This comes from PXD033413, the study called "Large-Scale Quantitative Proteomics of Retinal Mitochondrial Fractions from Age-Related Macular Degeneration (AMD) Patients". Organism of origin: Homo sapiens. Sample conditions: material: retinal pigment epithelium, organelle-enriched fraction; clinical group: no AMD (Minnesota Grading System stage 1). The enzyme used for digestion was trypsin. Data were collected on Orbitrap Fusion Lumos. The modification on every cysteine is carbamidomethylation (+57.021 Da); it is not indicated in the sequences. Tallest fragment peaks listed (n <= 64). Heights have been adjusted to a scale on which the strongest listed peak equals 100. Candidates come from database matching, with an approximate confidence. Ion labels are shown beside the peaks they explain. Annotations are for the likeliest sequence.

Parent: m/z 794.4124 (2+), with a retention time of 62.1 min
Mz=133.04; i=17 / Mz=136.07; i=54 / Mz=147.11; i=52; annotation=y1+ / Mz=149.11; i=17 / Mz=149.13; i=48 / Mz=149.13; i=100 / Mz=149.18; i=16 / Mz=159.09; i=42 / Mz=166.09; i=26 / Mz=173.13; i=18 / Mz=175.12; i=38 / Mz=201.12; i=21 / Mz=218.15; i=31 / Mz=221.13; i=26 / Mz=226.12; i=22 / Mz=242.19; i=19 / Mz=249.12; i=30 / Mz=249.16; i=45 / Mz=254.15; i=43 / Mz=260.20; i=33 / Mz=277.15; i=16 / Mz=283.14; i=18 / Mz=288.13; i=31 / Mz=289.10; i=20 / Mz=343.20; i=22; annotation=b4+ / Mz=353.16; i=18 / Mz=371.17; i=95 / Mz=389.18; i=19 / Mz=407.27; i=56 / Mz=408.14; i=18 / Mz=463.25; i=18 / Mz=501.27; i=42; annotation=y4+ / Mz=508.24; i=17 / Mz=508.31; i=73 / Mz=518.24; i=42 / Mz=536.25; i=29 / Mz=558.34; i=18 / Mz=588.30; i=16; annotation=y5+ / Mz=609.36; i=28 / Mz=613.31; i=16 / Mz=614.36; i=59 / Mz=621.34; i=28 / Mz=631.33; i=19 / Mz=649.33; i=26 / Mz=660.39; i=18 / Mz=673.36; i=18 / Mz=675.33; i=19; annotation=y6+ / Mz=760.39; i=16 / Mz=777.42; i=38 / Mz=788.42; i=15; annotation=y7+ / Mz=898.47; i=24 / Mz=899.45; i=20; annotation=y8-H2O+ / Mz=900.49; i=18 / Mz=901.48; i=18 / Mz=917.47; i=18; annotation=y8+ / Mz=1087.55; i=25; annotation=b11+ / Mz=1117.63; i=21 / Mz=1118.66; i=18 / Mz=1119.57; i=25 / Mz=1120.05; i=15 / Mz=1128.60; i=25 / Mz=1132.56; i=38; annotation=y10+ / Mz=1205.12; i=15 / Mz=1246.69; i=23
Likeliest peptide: GVVSLSQELSSPEQK, highly likely, 90%
Chemical formula: C67H114N18O26
Monoisotopic mass: 1586.8152 Da
Explained intensity: 14%
Source protein: AP-4 complex subunit mu-1 (AP4M1, O00189)
Species: Homo sapiens
Order not fixed by the main ion series: G1-S4, S6-Q7, P12-Q14